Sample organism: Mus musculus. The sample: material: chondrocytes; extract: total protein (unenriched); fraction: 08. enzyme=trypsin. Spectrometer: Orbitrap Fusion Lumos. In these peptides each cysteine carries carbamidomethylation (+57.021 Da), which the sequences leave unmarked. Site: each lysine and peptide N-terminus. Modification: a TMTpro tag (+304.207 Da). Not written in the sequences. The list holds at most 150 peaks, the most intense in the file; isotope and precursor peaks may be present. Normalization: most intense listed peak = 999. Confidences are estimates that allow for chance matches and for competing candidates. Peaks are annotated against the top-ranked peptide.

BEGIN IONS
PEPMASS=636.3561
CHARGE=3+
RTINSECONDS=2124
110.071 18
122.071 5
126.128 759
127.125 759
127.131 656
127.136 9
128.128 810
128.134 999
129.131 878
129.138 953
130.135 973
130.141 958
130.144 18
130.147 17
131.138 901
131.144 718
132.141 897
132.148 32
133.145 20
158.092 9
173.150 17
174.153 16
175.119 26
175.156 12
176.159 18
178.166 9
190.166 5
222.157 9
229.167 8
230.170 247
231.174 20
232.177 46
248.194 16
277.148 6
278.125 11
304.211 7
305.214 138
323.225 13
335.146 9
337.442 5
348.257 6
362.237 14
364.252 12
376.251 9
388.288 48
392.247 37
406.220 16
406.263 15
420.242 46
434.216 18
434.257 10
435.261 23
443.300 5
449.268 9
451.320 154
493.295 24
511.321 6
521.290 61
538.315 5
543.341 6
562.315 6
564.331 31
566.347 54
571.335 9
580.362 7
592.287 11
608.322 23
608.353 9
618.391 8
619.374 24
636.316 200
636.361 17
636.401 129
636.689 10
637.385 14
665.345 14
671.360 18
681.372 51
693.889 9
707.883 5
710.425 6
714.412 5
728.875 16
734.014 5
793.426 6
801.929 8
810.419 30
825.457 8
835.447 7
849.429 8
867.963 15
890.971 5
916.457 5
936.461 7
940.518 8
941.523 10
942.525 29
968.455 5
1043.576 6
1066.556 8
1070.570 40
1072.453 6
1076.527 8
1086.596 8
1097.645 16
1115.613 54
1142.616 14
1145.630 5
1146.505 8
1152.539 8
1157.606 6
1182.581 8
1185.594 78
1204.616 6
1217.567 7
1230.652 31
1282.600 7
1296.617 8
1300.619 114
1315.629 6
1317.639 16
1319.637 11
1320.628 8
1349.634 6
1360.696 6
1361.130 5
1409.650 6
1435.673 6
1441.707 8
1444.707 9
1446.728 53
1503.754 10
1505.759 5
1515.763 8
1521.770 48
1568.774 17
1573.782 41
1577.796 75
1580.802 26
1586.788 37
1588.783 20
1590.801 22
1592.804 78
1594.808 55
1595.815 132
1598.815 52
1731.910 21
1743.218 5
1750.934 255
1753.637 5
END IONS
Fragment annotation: 451.320: y1 +K, 566.347: y2 +D, 681.372: y3 +D, 810.419: y4 +E, 693.889: y7^2 +SGK, 392.247: b1 +S, 521.290: b2 +E, 608.322: b3 +S, 665.345: b4 +G, 1097.645: b5 +K, 671.360: b7^2 +ED, 728.875: b8^2 +D, 364.252: a1, 493.295: a2, 636.361: p^3, 305.214: cleaved tag, 126.128: tag reporter, 127.125: tag reporter, 127.131: tag reporter, 127.136: tag reporter, 128.128: tag reporter, 128.134: tag reporter, 129.131: tag reporter, 129.138: tag reporter, 130.135: tag reporter, 130.141: tag reporter, 130.144: tag reporter, 130.147: tag reporter, 131.138: tag reporter, 131.144: tag reporter, 132.141: tag reporter, 132.148: tag reporter, 133.145: tag reporter
Rank 1: SESGKEDDK [99%]
Modifications: only the fixed ones
Precursor error: -0.0 ppm
Intensity explained: 79%
Order not shown by the fragments: none